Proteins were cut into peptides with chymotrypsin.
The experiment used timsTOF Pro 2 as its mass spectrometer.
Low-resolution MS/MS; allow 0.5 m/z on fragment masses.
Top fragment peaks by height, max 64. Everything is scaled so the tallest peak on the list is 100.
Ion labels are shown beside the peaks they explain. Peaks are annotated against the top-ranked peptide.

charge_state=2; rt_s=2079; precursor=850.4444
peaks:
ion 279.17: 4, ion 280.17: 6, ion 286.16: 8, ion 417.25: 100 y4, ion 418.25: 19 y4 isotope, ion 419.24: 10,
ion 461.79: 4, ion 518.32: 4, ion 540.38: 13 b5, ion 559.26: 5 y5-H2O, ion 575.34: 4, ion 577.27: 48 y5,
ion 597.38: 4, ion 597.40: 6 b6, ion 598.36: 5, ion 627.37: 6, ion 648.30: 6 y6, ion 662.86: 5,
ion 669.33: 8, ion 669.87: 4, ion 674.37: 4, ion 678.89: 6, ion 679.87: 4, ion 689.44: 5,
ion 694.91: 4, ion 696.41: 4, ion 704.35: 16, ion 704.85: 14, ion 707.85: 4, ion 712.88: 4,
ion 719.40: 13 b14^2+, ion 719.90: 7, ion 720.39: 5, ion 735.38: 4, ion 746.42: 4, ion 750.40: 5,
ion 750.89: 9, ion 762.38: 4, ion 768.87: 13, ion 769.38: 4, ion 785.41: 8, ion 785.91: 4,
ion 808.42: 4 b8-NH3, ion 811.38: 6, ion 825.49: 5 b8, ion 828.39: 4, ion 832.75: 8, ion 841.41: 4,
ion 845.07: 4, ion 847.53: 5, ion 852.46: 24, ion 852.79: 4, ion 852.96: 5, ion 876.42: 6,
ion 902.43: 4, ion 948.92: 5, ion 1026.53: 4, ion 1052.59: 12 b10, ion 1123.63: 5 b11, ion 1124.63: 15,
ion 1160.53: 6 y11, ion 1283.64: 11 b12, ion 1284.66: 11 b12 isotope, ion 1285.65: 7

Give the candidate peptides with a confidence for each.
  KQAIVGDINIAC[+57.0215]PGML | 99%

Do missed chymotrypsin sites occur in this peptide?
It has none.

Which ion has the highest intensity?
m/z 417.25 corresponds to y4, i.e. the last 4 residues (PGML), charge 1+.